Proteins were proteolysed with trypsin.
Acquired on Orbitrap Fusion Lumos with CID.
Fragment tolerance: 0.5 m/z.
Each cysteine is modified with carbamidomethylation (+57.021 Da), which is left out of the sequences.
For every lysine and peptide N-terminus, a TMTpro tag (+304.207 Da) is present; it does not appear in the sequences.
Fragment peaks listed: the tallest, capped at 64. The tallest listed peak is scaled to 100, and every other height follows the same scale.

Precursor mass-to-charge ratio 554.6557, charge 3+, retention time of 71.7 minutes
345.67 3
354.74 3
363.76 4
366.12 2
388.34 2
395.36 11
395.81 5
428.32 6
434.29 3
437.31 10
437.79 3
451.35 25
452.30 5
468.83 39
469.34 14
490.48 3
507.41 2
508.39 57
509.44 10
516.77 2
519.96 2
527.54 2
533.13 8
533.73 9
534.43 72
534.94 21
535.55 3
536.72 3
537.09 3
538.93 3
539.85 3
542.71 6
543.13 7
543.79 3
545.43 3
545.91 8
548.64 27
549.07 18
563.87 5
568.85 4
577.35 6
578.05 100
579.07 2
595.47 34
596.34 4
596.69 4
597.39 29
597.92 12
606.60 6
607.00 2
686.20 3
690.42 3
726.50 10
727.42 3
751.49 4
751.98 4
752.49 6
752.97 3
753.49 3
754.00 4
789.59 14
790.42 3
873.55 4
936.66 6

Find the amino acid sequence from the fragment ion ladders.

Precursor m/z 554.6557 at 3+ works out to 1660.945 Da neutral mass.

y ions: C-terminus first, starting mass water plus a proton (19.018):
y1 451.35: +432.33 = K(+304.21)
y2 508.39: +57.04 = G
y3 595.47: +87.08 = S
y4 726.50: +131.03 = M
y5 873.55: +147.05 = F
How far from the last y ion to MH+? 788.40 = residues left unassigned

b series | from N-terminus | start H+ (1.007):
b ion 690.42: +689.41 = residues left unassigned
b ion 789.59: +99.17 = V
b ion 936.66: +147.07 = F

Putting the steps together: [gap 689.41]VFMSGK. This is not a full sequence.

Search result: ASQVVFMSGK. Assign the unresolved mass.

Gap 689.41 -> (+304.21)-ASQV (689.403)
The whole peptide comes to 1660.947 Da, against 1660.945 measured.

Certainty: almost certain, 99%
Annotation: y1 451.35 | y2 508.39 | y3 595.47 | y4 726.50 | y5 873.55 | y5 2+ 437.31 | b4 690.42 | b5 789.59 | b5 2+ 395.36 | b6 936.66 | b6 2+ 468.83 | b7 2+ 534.43 | b8 2+ 578.05 | b9-H2O 2+ 597.39 | precursor-H2O 3+ 548.64 | y1 iso1 452.30 | y2 iso1 509.44 | y3 iso1 596.34 | y4 iso1 727.42 | b5 iso1 790.42